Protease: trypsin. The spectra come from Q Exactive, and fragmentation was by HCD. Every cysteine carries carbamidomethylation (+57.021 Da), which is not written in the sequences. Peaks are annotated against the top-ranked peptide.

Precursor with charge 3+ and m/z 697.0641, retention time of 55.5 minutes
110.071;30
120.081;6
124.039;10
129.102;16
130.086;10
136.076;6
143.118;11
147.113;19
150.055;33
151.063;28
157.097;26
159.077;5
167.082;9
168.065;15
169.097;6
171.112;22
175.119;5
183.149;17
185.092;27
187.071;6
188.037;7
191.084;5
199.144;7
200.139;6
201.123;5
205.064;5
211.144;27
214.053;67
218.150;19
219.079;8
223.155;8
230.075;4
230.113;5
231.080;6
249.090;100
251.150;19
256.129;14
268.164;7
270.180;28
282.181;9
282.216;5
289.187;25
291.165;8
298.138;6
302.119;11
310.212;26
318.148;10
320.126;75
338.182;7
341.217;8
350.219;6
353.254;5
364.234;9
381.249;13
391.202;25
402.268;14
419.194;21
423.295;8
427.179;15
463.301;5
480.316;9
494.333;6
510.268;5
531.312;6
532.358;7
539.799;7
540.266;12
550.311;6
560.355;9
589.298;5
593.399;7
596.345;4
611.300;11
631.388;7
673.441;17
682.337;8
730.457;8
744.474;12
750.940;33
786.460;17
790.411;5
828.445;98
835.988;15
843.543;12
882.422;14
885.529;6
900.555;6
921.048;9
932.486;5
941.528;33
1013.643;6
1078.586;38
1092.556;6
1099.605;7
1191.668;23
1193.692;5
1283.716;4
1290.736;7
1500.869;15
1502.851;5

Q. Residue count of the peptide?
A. 20 residues long.

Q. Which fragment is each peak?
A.
y(1) +K: 147.113
y(2) +A: 218.150
y(3) +A: 289.187
y(4) +I: 402.268
y(5) +E: 531.312
y(8) +PAE: 828.445
y(9) +L: 941.528
y(10) +H: 1078.586
y(10)++: 539.799
y(11) +L: 1191.668
y(11)++: 596.345
y(12) +V: 1290.736
y(14) +PL: 1500.869
y(14)++: 750.940
y(15)++ +A: 786.460
y(16)++ +V: 835.988
y(17)++ +V: 885.529
y(18)++ +A: 921.048
b(2) +TM[Oxidation]: 249.090
b(3) +A: 320.126
b(4) +V: 419.194
b(6) +VA: 589.298
y(1)-H2O: 129.102
y(1)-NH3: 130.086
y(2)-H2O: 200.139
y(2)-NH3: 201.123
b(2)-CH4SO: 185.092
b(2)-H2O: 231.080
b(3)-CH4SO: 256.129
b(3)-H2O: 302.119
a(4): 391.202
internal AV-CO: 143.118
internal AP: 169.097
internal AV: 171.112
internal PL-CO: 183.149
internal M[Oxidation]A-CO: 191.084
internal VV: 199.144
internal PL: 211.144
internal M[Oxidation]A: 219.079
internal LH-CO: 223.155
internal LH: 251.150
internal VAP: 268.164
internal AVV: 270.180
internal APL: 282.181
internal PAE: 298.138
internal PLV: 310.212
internal M[Oxidation]AV: 318.148
internal AVVA: 341.217
internal VLH: 350.219
internal LHL: 364.234
internal VAPL: 381.249
internal PLVL: 423.295
internal PAEE: 427.179
internal LVLH: 463.301
internal PAEEI: 540.266
internal PLVLH: 560.355
internal PAEEIA: 611.300
internal PLVLHL: 673.441
imm H: 110.071

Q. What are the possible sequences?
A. TM[Oxidation]AVVAPLVLHLPAEEIAAK (near certain)

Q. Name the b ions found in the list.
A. b2, b3, b4 and b6.

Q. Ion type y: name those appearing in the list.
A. y1, y2, y3, y4, y5, y8, y9, y10, y11, y12, y14, y15, y16, y17 and y18.

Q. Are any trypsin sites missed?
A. Missed sites: 0.